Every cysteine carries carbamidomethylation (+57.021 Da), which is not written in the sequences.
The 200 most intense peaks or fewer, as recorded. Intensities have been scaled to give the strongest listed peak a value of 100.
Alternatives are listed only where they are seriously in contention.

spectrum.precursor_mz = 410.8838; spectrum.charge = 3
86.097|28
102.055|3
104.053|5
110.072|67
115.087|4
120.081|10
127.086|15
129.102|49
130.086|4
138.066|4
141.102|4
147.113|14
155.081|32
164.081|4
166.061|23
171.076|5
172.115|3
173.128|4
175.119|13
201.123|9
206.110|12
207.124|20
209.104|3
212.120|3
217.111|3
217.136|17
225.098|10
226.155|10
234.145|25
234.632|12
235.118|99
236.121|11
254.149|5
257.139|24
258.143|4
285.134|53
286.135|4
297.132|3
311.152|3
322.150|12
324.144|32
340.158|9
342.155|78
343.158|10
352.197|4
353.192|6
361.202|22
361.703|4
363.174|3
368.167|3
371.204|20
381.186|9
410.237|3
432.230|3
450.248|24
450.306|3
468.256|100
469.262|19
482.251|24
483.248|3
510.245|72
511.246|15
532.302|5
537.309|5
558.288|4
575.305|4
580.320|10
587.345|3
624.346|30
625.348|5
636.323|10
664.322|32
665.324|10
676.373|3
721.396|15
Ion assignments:
y1+ +K 147.113
y2+ +S 234.145
y3+ +H 371.204
y4+ +P 468.256
y4++ 234.632
y6+ +GV 624.346
y7+ +P 721.396
y7++ 361.202
b2+ +HF 285.134
b3+ +G 342.155
b5+ +PA 510.245
b7+ +PG 664.322
y1-H2O+ 129.102
y1-NH3+ 130.086
y3-H2O+ 353.192
y4-H2O+ 450.248
y7-H2O++ 352.197
b3-H2O+ 324.144
a2+ 257.139
a5+ 482.251
a7+ 636.323
GP-CO internal 127.086
GP internal 155.081
PH-CO internal 207.124
HS internal 225.098
PH internal 235.118
PGV internal 254.149
PHS internal 322.150
imm H 110.072
imm F 120.081
PH internal M+1 236.121
a2+ M+1 258.143
b2+ M+1 286.135
b3+ M+1 343.158
y7++ M+1 361.703
y4+ M+1 469.262
b5+ M+1 511.246
y6+ M+1 625.348
b7+ M+1 665.324
Candidate: HFGPAPGVPHSK
Conf.: 99%
Close rivals: none
PTMs: none; Precursor error: -0.8 ppm; Intensity explained: 81%; Cleavages seen: 9 of 11; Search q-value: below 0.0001; Protein: Large ribosomal subunit protein uL15/eL18 domain-containing protein (DPMN_035853, A0A9D4MBF6); Protein positions: 151-162; Protein's organism: Dreissena polymorpha; Order not fixed by the main ion series: H1-F2, P4-A5

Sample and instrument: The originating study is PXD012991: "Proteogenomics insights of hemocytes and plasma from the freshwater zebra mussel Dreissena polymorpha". Sample origin: Dreissena polymorpha. The protein sample was treated with trypsin for digestion. The experiment used Q Exactive as its mass spectrometer.